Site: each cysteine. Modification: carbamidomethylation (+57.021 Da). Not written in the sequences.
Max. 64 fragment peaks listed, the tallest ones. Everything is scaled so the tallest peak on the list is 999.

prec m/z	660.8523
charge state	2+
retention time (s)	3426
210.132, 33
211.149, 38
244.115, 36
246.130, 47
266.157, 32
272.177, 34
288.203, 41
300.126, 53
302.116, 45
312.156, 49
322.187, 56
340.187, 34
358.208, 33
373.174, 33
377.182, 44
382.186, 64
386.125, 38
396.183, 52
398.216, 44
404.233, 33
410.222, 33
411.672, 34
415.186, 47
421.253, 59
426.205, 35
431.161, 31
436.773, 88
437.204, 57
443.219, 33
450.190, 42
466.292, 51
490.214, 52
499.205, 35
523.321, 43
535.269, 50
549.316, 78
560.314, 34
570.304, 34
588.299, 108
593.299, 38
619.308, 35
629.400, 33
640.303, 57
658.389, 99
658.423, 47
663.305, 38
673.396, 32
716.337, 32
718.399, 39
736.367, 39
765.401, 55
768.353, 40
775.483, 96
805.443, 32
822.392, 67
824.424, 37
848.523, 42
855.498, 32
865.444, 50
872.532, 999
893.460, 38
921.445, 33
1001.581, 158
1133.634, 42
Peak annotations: y2 +FR at 322.187; y3 +V at 421.253; y4 +Q at 549.316; y6 +LL at 775.483; y7 +P at 872.532; y7^2 at 436.773; y8 +E at 1001.581; y3-17 at 404.233; y7-17 at 855.498; b3-18 at 302.116; b4-18 at 431.161; int. EPL at 340.187
Sequence: TSMEPLLQVFR, probability 0.99
Modifications: none | Theoretical neutral mass: 1319.6908 Da | Mass error: -0.5 ppm | Intensity explained: 43% | Bonds covered: 6 of 10 | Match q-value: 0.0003 | Residues whose order the peaks leave open: T1-M3, F10-R11

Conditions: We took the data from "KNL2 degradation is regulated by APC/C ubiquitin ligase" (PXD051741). Taxon: Arabidopsis thaliana. Sample details: extract: IgG bead affinity purification, in-gel tryptic digest. Proteolysis was carried out with trypsin. Acquired on maXis.